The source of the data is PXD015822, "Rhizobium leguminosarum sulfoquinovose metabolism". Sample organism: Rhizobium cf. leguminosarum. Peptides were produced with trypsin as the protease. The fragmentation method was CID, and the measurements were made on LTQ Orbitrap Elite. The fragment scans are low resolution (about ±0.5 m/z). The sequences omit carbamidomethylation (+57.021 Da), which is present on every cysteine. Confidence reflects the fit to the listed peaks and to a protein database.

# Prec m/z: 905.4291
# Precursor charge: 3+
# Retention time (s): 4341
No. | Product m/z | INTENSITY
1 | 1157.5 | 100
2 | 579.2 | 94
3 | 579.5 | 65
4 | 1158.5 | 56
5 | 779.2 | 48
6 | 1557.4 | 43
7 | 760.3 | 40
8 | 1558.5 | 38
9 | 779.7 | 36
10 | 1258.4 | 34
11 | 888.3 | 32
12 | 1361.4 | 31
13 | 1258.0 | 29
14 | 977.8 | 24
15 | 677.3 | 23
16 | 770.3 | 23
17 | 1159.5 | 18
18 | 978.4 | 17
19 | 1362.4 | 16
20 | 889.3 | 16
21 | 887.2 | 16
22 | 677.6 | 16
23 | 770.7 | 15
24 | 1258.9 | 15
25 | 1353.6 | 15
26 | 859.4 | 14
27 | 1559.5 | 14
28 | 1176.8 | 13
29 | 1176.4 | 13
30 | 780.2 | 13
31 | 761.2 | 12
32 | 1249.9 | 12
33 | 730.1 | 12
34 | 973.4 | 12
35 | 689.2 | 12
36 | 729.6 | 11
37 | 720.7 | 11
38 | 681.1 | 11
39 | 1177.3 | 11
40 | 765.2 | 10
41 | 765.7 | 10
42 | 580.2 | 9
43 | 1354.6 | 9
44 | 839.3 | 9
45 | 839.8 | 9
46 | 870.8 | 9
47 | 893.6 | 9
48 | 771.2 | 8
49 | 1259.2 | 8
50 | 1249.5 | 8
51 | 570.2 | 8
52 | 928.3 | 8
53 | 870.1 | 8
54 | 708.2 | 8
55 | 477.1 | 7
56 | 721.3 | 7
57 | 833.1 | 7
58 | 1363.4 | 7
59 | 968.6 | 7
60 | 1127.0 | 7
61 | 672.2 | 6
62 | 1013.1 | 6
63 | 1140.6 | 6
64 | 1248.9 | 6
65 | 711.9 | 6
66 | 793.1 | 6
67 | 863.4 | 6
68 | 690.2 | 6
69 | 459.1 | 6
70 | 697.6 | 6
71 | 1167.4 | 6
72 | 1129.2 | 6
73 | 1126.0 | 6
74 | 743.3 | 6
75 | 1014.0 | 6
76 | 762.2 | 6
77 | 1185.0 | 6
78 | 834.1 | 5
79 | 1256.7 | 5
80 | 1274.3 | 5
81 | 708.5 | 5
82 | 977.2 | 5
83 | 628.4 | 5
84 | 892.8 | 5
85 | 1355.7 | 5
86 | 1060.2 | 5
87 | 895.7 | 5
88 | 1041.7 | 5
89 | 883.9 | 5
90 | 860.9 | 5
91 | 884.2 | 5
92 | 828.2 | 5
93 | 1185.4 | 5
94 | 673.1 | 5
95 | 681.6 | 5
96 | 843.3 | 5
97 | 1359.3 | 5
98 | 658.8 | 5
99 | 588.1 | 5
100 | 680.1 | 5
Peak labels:
m/z 459.1: y4
m/z 588.1: y5 +E
m/z 689.2: y6 +T
m/z 760.3: y7 +A
m/z 859.4: y8 +V
m/z 973.4: y9 +N
m/z 1157.5: y11 +PS
m/z 579.2: y11 2+
m/z 1353.6: y13 +PV
m/z 677.3: y13 2+
m/z 870.8: y16 2+ +HYS
m/z 1126.0: y20 2+
m/z 1258.4: y22 2+ +YT
m/z 839.3: y22 3+
m/z 1274.3: b10
m/z 1361.4: b11 +S
m/z 681.1: b11 2+
m/z 730.1: b12 2+ +P
m/z 1557.4: b13 +V
m/z 779.2: b13 2+
m/z 977.8: b17 2+
m/z 1185.0: b21 2+
m/z 570.2: y5-H2O
m/z 770.3: b13-H2O 2+
m/z 720.7: y14 2+ or b12-H2O 2+
m/z 690.2: y6 13C
m/z 761.2: y7 13C
m/z 1158.5: y11 13C
m/z 1354.6: y13 13C
m/z 1362.4: b11 13C
m/z 1558.5: b13 13C
Best hit: AQYTM[+15.9949]TFDHYSPVPSNVATEIQAK (prob. 99%)
PTMs: oxidation on M5 | Elemental formula: C120H180N30O40S | Calculated monoisotopic mass: 2713.2694 Da | Share of listed intensity explained: 52% | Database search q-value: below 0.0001 | Residues whose order the peaks leave open: A1-Q2, Y3-T4, M5-D8, H9-Y10, P14-S15, Q22-K24